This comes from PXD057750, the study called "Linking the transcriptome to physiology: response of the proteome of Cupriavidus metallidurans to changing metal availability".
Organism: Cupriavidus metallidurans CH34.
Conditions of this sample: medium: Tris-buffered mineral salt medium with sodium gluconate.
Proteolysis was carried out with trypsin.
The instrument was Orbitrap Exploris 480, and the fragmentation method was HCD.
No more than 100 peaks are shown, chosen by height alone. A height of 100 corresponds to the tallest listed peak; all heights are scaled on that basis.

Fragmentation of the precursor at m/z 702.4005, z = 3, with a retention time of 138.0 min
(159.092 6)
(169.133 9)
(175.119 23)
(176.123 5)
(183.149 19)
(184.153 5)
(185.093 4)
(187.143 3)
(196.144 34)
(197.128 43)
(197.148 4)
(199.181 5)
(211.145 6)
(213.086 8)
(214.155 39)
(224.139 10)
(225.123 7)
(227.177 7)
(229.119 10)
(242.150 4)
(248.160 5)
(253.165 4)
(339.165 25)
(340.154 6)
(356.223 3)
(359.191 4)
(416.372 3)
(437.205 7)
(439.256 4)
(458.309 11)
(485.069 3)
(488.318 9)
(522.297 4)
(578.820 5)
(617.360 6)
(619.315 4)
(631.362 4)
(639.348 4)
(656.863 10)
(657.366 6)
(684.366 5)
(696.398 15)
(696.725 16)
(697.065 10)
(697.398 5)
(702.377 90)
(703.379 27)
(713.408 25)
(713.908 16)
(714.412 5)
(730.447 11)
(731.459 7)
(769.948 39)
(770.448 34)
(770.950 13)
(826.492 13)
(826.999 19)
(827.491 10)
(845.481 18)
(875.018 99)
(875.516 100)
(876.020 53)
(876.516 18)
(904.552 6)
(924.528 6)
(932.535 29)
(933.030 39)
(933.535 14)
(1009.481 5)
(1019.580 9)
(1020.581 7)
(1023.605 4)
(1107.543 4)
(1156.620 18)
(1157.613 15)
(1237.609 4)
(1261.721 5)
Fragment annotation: 175.12 is y1, 488.32 is y4, 617.36 is y5, 730.45 is y6, 845.48 is y7, 1156.62 is y10, 578.82 is y10^2, 656.86 is y11^2, 713.41 is y12^2, 769.95 is y13^2, 826.49 is y14^2, 875.02 is y15^2, 932.54 is y16^2, 242.15 is b2, 224.14 is b2-18, 225.12 is b2-17, 339.17 is b3-18, 340.15 is b3-17, 437.21 is b4-17, 214.16 is a2, 696.40 is parent-18^3, 169.13 is int PV-28, 183.15 is int PI-28, 185.09 is int DP-28, 197.13 is int PV, 199.18 is int IL-28, 211.15 is int PI, 213.09 is int DP, 227.18 is int IL, 229.12 is int ID, 439.26 is int IDPI, 176.12 is y1 iso1, 184.15 is int PI-28 iso1, 657.37 is y11^2 iso1, 713.91 is y12^2 iso1, 714.41 is y12^2 iso2, 770.45 is y13^2 iso1, 770.95 is y13^2 iso2, 827.00 is y14^2 iso1, 875.52 is y15^2 iso1, 876.02 is y15^2 iso2, 876.52 is y15^2 iso3, 933.03 is y16^2 iso1, 933.54 is y16^2 iso2
Suggested sequence: QIDPILLRPVDDLELTVR
Confidence: almost certain, 99%
Mods: none | Chemical formula: C94H161N25O29 | Monoisotopic mass: 2104.1892 Da | Explained intensity: 72% | Cleavages seen: 12 of 17 | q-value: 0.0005 | Protein: DNA-directed RNA polymerase subunit alpha (rpoA, Q1LI63) | Taxon: Cupriavidus metallidurans | Neutral mass: 2104.180 Da | Specificity: one end was not made by the enzyme | Order taken from the database: Q1-I2, P9-D11, L15-V17